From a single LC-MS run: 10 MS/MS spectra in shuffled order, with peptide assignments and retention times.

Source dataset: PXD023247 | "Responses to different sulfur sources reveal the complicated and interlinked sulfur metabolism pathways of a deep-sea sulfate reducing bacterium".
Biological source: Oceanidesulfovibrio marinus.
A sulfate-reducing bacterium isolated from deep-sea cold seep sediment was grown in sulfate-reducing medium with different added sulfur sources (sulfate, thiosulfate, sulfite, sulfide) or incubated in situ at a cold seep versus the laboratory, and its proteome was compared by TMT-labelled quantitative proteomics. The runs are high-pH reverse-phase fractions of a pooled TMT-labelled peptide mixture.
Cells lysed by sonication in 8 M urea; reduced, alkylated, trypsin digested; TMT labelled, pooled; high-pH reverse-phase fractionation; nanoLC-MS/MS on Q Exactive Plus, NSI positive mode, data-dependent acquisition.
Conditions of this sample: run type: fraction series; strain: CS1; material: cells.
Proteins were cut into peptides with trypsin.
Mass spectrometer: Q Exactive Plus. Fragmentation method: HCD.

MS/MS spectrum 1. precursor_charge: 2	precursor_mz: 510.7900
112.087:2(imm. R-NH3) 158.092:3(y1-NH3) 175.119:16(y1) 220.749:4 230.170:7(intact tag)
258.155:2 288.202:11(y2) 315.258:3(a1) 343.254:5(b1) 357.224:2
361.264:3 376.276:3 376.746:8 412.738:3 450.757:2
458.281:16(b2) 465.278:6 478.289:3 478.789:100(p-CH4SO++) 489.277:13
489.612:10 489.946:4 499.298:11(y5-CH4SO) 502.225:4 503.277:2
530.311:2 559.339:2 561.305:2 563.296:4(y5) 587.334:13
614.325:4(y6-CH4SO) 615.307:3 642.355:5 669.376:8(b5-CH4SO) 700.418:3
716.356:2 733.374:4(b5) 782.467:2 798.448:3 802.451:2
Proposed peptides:
* (tmt)-LN(deam)GM(ox)AIR 0.99
RT: 20.1 min

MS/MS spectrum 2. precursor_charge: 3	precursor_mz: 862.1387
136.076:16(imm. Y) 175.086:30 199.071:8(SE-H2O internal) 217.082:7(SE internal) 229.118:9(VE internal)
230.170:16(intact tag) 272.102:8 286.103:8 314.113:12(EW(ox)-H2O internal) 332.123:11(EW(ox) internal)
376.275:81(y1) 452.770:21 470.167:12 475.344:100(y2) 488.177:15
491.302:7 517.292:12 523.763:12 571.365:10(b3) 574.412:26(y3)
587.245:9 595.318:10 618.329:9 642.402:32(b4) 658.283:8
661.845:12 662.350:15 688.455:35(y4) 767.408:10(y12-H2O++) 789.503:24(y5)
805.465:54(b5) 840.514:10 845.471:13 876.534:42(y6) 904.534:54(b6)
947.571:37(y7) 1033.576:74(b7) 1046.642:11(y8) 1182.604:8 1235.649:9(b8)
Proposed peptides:
* (tmt)-VELAYVEW(ox)SSEVASTNVVK(tmt) 0.90
RT: 46.9 min

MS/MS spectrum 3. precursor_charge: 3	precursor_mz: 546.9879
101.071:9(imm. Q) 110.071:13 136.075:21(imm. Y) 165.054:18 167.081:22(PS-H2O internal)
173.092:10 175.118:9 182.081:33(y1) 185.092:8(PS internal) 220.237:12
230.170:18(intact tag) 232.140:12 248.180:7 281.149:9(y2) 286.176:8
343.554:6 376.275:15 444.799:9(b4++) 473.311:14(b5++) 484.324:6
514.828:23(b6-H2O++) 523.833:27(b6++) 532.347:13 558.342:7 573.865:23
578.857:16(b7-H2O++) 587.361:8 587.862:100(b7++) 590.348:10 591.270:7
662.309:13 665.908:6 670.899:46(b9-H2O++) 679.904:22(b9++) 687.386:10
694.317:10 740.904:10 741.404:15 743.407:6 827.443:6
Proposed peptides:
* (tmt)-K(tmt)TSLGTQPSVY 0.99
RT: 28.4 min

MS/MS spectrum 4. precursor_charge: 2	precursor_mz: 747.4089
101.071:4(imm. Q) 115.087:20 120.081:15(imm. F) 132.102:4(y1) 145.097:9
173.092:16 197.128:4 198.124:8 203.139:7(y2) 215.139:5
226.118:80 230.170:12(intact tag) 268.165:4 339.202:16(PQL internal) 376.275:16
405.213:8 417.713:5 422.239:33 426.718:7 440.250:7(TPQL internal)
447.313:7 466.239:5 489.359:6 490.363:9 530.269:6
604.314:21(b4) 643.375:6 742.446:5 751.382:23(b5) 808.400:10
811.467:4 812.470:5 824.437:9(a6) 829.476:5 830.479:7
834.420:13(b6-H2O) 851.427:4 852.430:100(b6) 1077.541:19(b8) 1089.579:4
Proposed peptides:
* (tmt)-GTTDFTPQLTAL 0.99
RT: 49.4 min

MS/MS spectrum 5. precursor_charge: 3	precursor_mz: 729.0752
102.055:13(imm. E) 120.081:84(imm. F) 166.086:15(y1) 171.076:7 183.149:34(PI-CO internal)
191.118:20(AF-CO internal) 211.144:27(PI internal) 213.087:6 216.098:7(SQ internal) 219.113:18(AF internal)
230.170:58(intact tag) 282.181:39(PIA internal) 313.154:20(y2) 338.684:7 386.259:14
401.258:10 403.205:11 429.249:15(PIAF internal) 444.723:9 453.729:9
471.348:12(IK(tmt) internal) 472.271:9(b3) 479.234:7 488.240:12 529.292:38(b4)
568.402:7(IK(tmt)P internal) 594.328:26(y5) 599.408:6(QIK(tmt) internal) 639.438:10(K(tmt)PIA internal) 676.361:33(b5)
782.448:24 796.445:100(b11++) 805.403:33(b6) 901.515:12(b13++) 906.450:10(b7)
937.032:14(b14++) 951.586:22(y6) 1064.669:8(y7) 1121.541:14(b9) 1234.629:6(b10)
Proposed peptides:
* (tmt)-GNAGFETSQIK(tmt)PIAFF 0.99
RT: 55.3 min

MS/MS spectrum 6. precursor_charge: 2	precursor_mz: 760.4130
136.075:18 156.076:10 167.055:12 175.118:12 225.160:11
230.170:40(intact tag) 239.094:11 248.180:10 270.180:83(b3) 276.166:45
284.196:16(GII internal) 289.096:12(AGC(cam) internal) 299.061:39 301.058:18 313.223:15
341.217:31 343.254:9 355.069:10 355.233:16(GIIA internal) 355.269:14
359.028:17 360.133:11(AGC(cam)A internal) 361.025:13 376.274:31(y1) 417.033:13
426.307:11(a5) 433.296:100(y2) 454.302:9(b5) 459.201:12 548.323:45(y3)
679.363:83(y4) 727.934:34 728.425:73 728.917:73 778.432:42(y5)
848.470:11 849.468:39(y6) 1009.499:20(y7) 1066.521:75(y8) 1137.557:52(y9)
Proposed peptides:
* VGIIAGC(cam)AVMDGK(tmt) 0.99
RT: 35.1 min

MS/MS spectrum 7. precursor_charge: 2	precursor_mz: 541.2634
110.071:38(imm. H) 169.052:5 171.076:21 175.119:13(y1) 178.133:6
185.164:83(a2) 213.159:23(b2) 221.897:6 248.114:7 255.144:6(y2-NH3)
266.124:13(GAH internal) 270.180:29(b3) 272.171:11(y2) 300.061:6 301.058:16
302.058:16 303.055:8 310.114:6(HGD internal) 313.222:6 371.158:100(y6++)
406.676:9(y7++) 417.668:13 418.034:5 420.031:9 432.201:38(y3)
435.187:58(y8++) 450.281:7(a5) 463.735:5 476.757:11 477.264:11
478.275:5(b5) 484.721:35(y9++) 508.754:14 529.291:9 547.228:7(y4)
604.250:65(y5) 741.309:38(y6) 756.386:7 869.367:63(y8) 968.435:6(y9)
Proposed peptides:
* LVGAHGDC(cam)PR 0.99
RT: 6.7 min

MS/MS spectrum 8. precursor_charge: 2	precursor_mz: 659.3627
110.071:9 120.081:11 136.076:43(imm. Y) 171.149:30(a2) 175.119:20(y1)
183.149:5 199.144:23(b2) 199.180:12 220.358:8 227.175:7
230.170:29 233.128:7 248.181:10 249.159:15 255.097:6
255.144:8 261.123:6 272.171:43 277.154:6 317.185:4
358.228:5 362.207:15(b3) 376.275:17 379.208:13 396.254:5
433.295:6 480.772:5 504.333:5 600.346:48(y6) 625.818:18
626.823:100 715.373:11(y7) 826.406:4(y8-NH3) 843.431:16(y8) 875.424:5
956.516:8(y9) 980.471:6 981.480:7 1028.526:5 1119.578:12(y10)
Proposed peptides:
* VVYLQDPIGASR 0.99
RT: 30.2 min

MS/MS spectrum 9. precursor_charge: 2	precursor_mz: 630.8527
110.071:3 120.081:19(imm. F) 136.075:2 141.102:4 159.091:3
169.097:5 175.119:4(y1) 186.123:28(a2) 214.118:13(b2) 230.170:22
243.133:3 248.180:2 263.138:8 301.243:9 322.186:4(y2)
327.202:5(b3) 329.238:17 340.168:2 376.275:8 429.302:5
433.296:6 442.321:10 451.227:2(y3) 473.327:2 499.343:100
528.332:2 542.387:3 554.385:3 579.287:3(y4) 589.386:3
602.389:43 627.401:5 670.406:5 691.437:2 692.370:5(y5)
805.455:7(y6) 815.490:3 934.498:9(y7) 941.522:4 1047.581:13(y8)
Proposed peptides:
* NVLELLQEFR 0.99
RT: 54.7 min

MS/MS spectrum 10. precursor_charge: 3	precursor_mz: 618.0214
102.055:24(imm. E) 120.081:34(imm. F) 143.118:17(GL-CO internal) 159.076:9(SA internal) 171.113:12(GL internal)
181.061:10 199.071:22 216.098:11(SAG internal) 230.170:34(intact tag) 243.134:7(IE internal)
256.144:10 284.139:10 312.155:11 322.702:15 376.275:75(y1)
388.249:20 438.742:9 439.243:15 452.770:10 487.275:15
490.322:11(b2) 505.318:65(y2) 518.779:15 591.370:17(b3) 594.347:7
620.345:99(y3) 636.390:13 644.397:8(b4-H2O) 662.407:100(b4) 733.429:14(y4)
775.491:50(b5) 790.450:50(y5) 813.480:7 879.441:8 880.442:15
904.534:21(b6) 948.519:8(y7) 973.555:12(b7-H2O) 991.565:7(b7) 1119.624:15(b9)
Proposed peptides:
* (tmt)-FLTAIESAGLDEK(tmt) 0.99
RT: 51.7 min